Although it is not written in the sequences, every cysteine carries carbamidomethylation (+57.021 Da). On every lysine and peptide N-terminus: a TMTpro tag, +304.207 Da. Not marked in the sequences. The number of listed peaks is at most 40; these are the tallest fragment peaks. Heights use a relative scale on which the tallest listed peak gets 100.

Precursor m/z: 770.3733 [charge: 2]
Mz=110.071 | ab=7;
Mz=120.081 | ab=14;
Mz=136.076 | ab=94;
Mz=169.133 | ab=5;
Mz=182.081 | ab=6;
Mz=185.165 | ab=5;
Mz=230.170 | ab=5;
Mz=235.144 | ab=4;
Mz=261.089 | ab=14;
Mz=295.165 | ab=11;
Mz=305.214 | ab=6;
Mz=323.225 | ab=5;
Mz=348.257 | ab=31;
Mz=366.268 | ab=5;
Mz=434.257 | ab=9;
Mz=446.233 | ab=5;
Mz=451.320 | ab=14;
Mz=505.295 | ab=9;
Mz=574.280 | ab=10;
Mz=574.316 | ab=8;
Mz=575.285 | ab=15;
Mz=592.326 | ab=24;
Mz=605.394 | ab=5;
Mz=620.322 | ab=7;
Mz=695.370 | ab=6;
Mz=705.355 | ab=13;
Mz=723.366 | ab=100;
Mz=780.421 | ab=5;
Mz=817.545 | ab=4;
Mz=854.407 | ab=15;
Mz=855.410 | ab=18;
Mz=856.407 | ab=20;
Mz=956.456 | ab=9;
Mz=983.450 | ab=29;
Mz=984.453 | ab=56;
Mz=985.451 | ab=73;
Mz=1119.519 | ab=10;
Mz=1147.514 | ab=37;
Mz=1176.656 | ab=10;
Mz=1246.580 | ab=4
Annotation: 182.081 (y1) | 295.165 (y2) | 434.257 (b1) | 505.295 (b2) | 592.326 (b3) | 723.366 (b4) | 854.407 (b5) | 983.450 (b6) | 574.316 (b3-H2O) | 705.355 (b4-H2O) | 695.370 (a4) | 261.089 (internal ME) | 136.076 (immonium Y) | 305.214 (cleaved tag)
Proposed peptide: EASMMEYVLY (prob. 99%)
Mods: only the fixed ones
Formula: C63[13C]7H107N11[15N]2O21S2
Monoisotopic mass: 1538.7321 Da
Precursor mass error: -0.1 ppm
Cleavages seen: 8 of 9
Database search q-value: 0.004
Neutral mass: 1538.732 Da

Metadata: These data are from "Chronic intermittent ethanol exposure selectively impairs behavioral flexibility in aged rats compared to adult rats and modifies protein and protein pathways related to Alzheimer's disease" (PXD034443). Sample origin: Rattus norvegicus. Experimental condition: material: hippocampus; time: young adult (8 weeks old at start); tmt mix: ethanol gavage and water gavage rats; fraction: 20. Proteolysis was carried out with trypsin. Acquisition instrument: Q Exactive HF.